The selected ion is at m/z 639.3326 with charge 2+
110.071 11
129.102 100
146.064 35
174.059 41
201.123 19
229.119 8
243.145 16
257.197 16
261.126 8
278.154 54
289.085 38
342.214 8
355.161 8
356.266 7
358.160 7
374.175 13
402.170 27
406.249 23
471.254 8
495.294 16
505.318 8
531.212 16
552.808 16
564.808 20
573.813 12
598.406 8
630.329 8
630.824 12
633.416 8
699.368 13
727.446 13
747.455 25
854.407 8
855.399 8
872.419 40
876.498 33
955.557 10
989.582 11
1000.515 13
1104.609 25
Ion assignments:
m/z 146.064: a1
m/z 174.059: b1
m/z 201.123: internal-DL-28
m/z 229.119: internal-DL
m/z 243.145: internal-NK
m/z 257.197: internal-KK
m/z 261.126: y2-17
m/z 278.154: y2
m/z 289.085: b2
m/z 342.214: internal-NKV
m/z 356.266: internal-KVK
m/z 358.160: internal-DLE
m/z 374.175: a3
m/z 402.170: b3
m/z 406.249: y3
m/z 471.254: internal-ENKV
m/z 495.294: y8^2
m/z 505.318: y4
m/z 531.212: b4
m/z 552.808: y9^2
m/z 564.808: b9^2
m/z 630.329: precursor-18^2
m/z 630.824: precursor-17^2
m/z 633.416: y5
m/z 747.455: y6
m/z 854.407: b7-18
m/z 855.399: b7-17
m/z 872.419: b7
m/z 876.498: y7
m/z 989.582: y8
m/z 1000.515: b8
m/z 1104.609: y9
Suggested sequence: (+42.01)-MDLENKVKKM
Chance of being right: 99%
Mods: acetylation on the N-terminus; Elemental formula: C54H96N14O17S2; Calculated monoisotopic mass: 1276.6519 Da; Explained intensity: 77%; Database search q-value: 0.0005; Protein match: Testin (TES, Q9UGI8); Residues: 1-10; Species: Homo sapiens; Precursor neutral mass: 1276.651 Da; Residues whose order the peaks leave open: none

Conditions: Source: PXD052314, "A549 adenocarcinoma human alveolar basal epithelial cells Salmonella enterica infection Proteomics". The study's record names Escherichia coli and Homo sapiens. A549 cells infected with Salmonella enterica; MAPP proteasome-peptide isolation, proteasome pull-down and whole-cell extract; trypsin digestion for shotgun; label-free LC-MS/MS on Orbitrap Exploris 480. Proteolytic digestion was not part of the sample preparation. MS/MS on Orbitrap Exploris 480, fragmentation by HCD.